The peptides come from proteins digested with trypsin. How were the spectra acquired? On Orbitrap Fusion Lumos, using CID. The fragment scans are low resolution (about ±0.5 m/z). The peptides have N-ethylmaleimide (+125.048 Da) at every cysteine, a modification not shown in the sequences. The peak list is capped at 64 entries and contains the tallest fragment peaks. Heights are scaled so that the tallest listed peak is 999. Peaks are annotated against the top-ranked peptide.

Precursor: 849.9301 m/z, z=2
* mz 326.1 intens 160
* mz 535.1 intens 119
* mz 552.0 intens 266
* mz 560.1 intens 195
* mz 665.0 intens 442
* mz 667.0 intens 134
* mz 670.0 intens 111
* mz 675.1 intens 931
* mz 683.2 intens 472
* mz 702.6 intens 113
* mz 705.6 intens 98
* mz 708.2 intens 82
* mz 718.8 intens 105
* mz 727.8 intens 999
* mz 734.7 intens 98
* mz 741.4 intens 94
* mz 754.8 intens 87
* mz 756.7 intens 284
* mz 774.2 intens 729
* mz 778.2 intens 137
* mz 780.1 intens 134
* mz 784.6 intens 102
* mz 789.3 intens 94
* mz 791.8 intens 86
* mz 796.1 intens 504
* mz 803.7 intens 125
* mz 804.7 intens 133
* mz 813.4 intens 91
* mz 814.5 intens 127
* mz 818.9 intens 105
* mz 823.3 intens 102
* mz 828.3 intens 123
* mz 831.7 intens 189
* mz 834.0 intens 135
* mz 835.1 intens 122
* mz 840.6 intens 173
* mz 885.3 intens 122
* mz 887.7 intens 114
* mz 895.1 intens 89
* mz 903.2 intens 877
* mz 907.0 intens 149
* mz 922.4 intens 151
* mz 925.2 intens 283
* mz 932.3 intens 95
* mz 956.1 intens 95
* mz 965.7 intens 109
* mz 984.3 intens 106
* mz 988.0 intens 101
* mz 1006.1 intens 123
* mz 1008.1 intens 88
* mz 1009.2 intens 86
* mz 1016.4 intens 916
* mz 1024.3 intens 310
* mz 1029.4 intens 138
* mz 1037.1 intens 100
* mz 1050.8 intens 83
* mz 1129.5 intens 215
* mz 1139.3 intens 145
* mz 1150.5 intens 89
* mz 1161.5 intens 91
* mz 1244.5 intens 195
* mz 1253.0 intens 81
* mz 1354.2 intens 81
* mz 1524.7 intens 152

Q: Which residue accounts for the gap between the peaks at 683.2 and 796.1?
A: The gap amounts to 112.9; the matching residue is leucine or isoleucine (L/I) at residue mass 113.1.

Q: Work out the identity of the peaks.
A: y5+ (560.1); y6+ (675.1); y7+ (774.2); y8+ (903.2); y9+ (1016.4); y10+ (1129.5); y11+ (1244.5); y13++ (727.8); b6+ (683.2); b7+ (796.1); b8+ (925.2); b9+ (1024.3); b10+ (1139.3); y8-H2O+ (885.3); b5-H2O+ (552.0); b6-H2O+ (665.0); b7-H2O+ (778.2); parent-H2O++ (840.6)

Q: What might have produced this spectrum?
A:
1) EDPIDILEVDNTAVR, 0.99

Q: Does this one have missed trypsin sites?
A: There are none.